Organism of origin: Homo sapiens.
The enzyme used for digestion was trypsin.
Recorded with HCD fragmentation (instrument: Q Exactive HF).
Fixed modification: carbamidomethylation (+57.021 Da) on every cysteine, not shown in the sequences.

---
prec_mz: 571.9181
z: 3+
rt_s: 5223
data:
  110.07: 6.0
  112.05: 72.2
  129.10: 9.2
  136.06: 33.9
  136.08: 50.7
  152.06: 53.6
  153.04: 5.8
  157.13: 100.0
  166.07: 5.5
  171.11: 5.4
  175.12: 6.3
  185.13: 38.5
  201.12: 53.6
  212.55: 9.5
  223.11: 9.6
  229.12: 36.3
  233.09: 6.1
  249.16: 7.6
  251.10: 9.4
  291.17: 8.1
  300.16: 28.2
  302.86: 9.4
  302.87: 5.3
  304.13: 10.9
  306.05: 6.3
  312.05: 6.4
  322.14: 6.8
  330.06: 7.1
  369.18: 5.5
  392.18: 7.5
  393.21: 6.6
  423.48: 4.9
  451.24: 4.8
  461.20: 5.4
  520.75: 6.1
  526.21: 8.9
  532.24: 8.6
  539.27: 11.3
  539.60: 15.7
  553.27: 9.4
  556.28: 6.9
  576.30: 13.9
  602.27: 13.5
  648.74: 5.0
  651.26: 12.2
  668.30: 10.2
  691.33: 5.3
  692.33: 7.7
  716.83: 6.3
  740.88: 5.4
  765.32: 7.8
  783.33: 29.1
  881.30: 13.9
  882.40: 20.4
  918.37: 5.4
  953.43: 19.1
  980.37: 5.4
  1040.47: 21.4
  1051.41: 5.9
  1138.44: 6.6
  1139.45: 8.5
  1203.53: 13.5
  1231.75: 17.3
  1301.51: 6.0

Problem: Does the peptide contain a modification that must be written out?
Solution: Yes, the peptide has phosphorylation on S12.

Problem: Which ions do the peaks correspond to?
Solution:
651.26: y5
881.30: y7 +DD
980.37: y8 +V
1051.41: y9 +A
526.21: y9^2+
1138.44: y10 +S
765.32: y13^2+ +DIY
185.13: b2 +AL
300.16: b3 +D
576.30: b5 +IY
129.10: y1-H2O
553.27: y5-H3PO4
668.30: y6-H3PO4
783.33: y7-H3PO4
882.40: y8-H3PO4
953.43: y9-H3PO4
1040.47: y10-H3PO4
1203.53: y11-H3PO4
602.27: y11-H3PO4^2+
157.13: a2
171.11: internal AV
201.12: internal LD-CO
223.11: internal YS-CO
229.12: internal LD
233.09: internal YS-H2O
251.10: internal YS
304.13: internal YSA-H2O
322.14: internal YSA
392.18: internal DIY
110.07: H immonium
136.08: Y immonium
1139.45: y10 13C

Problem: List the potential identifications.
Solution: ALDIYSAVDDAS(ph)HEK (confidence 99%)

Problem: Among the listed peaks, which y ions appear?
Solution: y5, y7, y8, y9, y10 and y13.